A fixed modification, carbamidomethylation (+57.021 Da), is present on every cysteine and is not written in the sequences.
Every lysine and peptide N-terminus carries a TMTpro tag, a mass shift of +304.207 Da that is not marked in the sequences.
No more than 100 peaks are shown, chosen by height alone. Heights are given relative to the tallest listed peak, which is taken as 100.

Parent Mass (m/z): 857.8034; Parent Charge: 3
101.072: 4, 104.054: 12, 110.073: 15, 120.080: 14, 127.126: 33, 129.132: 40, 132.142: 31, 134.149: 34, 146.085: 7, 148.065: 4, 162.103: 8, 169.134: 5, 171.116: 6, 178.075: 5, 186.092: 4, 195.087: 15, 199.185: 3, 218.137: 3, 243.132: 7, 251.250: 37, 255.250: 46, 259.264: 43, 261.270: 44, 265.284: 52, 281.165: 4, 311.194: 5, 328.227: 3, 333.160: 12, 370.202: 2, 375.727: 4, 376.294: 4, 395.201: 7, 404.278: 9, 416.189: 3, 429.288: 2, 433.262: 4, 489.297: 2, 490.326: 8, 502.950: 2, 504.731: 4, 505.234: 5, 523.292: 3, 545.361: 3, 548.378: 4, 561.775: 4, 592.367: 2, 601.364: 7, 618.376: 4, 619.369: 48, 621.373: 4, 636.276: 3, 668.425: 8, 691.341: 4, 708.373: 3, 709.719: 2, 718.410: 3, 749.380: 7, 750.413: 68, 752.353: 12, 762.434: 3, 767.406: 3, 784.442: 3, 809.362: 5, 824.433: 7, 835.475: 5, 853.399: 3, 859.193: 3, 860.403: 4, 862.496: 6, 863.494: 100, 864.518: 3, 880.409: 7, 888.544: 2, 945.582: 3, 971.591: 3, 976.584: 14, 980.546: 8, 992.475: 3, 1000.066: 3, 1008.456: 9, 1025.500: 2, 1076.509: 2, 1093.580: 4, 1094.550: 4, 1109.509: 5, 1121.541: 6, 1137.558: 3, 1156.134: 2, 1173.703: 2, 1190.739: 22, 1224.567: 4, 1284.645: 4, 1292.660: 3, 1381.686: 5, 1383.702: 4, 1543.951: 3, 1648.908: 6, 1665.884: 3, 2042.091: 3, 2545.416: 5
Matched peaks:
ion	m/z
y7	767.406
y8	824.433
y11	1137.558
y12	1284.645
y13	1381.686
y13^2	691.341
b1	404.278
b3	619.369
b4	750.413
b5	863.494
b6	976.584
b19^2	1156.134
y2-18	243.132
y7-18	749.380
y10-17	992.475
b3-18	601.364
b8-17	1173.703
a1	376.294
imm. Q	101.072
imm. M	104.054
imm. H	110.073
imm. F	120.080
reporter ion	127.126
reporter ion	129.132
reporter ion	132.142
reporter ion	134.149
What it could be:
  VSQMLILTPFQGQGHGAQLLE, probability 0.99
Modified residues: only the fixed ones | Theoretical neutral mass: 2570.3851 Da | Precursor error: +1.3 ppm | Intensity explained: 47% | Bond coverage: 11 of 20 | Observed mass: 2570.388 Da

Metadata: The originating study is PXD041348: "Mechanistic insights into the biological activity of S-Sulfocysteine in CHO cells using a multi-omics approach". The sample material stems from Cricetulus griseus. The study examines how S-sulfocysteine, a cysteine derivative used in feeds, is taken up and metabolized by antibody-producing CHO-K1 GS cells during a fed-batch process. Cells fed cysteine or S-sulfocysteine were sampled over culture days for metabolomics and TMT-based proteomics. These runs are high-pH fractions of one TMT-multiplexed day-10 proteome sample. Recorded for this sample: run type: fraction series; strain: CHO-K1 GS; material: cells; extract: tryptic peptides, high pH reversed-phase fraction; fraction: fraction 4. The digestion used trypsin. Mass spectrometer used: timsTOF Pro.